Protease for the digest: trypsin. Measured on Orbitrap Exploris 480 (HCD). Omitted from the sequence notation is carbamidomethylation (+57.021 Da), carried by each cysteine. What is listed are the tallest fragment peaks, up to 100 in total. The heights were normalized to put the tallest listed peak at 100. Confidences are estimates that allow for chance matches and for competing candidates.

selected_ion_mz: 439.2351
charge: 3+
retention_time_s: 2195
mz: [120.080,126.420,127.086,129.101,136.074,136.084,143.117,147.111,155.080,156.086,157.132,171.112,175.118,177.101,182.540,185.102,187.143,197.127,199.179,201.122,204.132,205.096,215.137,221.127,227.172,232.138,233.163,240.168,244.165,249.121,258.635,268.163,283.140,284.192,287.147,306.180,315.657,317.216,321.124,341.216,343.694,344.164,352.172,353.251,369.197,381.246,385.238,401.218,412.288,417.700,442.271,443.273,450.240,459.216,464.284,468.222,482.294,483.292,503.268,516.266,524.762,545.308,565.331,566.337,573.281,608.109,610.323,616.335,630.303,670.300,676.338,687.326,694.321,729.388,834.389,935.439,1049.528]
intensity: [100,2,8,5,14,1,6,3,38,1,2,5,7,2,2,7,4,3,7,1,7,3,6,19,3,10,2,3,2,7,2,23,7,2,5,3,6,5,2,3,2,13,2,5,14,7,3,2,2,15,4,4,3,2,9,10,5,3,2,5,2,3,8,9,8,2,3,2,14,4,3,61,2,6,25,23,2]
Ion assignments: 175.118 is y1 +R, 232.138 is y2 +G, 369.197 is y3 +H, 185.102 is y3++, 516.266 is y4 +F, 258.635 is y4++, 573.281 is y5 +G, 287.147 is y5++, 630.303 is y6 +G, 315.657 is y6++, 687.326 is y7 +G, 344.164 is y7++, 834.389 is y8 +F, 417.700 is y8++, 935.439 is y9 +T, 468.222 is y9++, 524.762 is y10++ +I, 155.080 is b2 +PG, 268.163 is b3 +L, 381.246 is b4 +I, 482.294 is b5 +T, 352.172 is y3-NH3, 670.300 is y7-NH3, 459.216 is y9-H2O++, 464.284 is b5-H2O, 127.086 is a2, 240.168 is a3, 353.251 is a4, 143.117 is int(GL-CO), 171.112 is int(GL), 177.101 is int(FG-CO), 187.143 is int(IT-CO), 197.127 is int(IT-H2O), 199.179 is int(LI-CO), 205.096 is int(FG), 215.137 is int(IT), 221.127 is int(TF-CO), 227.172 is int(LI), 249.121 is int(TF), 284.192 is int(GLI), 385.238 is int(GLIT), 120.080 is imm F, 156.086 is b2 13C
Rank 1: PGLITFGGGFHGR
Conf.: confident
Other possibilities: none
Mods: none
Intensity explained: 80%
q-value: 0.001
Observed mass: 1314.683 Da
Order not fixed by the main ion series: P1-G2